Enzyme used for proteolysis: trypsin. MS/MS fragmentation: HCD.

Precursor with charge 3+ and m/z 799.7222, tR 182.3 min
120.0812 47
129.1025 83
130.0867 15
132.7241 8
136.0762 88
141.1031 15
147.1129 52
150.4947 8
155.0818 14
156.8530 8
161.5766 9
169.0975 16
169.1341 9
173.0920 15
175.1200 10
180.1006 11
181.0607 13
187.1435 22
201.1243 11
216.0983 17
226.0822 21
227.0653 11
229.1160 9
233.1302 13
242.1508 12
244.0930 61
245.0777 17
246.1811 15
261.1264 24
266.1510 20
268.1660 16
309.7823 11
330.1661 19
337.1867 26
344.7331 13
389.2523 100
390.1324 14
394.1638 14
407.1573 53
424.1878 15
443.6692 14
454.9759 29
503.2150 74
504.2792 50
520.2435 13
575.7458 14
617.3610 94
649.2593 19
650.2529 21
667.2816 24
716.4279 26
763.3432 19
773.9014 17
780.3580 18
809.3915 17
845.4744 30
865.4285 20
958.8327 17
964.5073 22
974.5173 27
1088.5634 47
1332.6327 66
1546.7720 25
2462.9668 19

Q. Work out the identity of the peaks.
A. 147.1129 -> y1 +K, 389.2523 -> y4 +GGK, 504.2792 -> y5 +D, 617.3610 -> y6 +I, 716.4279 -> y7 +V, 845.4744 -> y8 +E, 974.5173 -> y9 +E, 1088.5634 -> y10 +N, 1332.6327 -> y12 +DE, 1546.7720 -> y14 +TL, 244.0930 -> b2 +QD, 407.1573 -> b3 +Y, 520.2435 -> b4 +L, 667.2816 -> b5 +M(ox), 780.3580 -> b6 +L, 129.1025 -> y1-H2O, 130.0867 -> y1-NH3, 226.0822 -> b2-H2O, 227.0653 -> b2-NH3, 390.1324 -> b3-NH3, 503.2150 -> b4-NH3, 649.2593 -> b5-H2O, 650.2529 -> b5-NH3, 763.3432 -> b6-NH3, 216.0983 -> a2, 155.0818 -> int(AT-H2O), 173.0920 -> int(AT), 233.1302 -> int(LM(ox)-CO), 245.0777 -> int(DE), 261.1264 -> int(LM(ox)), 330.1661 -> int(TLD), 424.1878 -> int(YLM(ox)), 136.0762 -> immonium Y

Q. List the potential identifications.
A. QDYLM(ox)LATLDENEEVIDGGKK (0.99)

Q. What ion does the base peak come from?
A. The identity of the m/z 389.2523 peak is y4: the last 4 residues (GGKK), charge 1+.

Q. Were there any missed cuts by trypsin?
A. Yes, 1; the enzyme did not cut after K20.

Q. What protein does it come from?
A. CCAAT/enhancer-binding protein zeta (CEBPZ, Q03701), residues 53 to 73.

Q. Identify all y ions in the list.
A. y1, y4, y5, y6, y7, y8, y9, y10, y12 and y14.